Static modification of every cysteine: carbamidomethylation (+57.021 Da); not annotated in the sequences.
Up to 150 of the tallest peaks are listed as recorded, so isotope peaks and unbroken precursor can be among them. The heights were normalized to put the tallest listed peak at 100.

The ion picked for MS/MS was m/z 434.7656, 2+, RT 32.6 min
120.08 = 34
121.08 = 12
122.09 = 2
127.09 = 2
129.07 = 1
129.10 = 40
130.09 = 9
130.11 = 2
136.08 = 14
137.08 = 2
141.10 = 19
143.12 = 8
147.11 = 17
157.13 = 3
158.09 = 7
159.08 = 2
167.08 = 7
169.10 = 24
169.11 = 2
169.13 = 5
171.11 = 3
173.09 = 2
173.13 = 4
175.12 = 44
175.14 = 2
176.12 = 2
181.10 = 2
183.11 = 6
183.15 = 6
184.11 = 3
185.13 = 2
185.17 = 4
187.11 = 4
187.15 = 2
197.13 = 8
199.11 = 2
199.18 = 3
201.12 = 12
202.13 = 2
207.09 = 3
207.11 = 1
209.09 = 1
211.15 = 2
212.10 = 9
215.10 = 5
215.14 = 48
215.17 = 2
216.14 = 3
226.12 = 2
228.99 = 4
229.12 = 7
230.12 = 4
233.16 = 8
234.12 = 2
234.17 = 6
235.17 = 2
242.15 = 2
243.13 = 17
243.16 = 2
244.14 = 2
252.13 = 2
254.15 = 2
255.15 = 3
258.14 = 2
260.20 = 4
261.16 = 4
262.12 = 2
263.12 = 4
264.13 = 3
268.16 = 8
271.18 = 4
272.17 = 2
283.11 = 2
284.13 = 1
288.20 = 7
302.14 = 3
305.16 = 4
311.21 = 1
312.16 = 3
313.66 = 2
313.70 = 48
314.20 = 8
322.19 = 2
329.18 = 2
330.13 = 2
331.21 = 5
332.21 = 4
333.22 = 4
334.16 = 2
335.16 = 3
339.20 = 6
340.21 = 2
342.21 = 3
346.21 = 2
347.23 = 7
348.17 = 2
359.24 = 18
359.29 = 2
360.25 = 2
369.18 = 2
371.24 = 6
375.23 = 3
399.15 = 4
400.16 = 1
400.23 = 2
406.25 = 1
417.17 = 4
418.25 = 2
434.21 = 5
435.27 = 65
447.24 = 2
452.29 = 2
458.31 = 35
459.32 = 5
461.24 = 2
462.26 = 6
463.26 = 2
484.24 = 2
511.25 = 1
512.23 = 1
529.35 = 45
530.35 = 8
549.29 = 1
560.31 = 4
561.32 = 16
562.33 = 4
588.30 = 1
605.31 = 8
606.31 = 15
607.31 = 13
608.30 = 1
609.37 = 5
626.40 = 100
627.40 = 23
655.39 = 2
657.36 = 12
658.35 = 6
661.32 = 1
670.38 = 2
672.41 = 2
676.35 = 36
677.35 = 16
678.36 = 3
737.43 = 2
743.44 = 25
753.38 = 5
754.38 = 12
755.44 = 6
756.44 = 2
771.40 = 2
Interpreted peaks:
y_1 +R: 175.12
y_2 +L: 288.20
y_3 +A: 359.24
y_4 +V: 458.31
y_5 +A: 529.35
y_6 +P: 626.40
y_6^2: 313.70
y_7 +E: 755.44
b_2 +IE: 243.13
y_1-NH3: 158.09
y_2-NH3: 271.18
y_3-NH3: 342.21
y_6-NH3: 609.37
y_7-H2O: 737.43
a_2: 215.14
internal PA-CO: 141.10
internal AV-CO: 143.12
internal AL-CO: 157.13
internal PA: 169.10
internal AV: 171.11
internal AL: 185.13
internal AVA: 242.15
internal PAV: 268.16
internal PAVA: 339.20
y_1+i: 176.12
a_2+i: 216.14
b_2+i: 244.14
y_6^2+i: 314.20
y_3+i: 360.25
y_4+i: 459.32
y_5+i: 530.35
y_6+i: 627.40
y_7+i: 756.44
Interpretation: IEPAVALR, 99%
Formula: C39H69N11O11
Precursor mass error: -1.3 ppm
Explained intensity: 44%
Measured neutral mass: 867.517 Da

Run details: Experimental condition: organism: Metallosphaera javensis; material: whole cells; treatment: none (host monoculture). Protease: trypsin. Mass spectrometer Orbitrap Exploris 480, fragmentation HCD.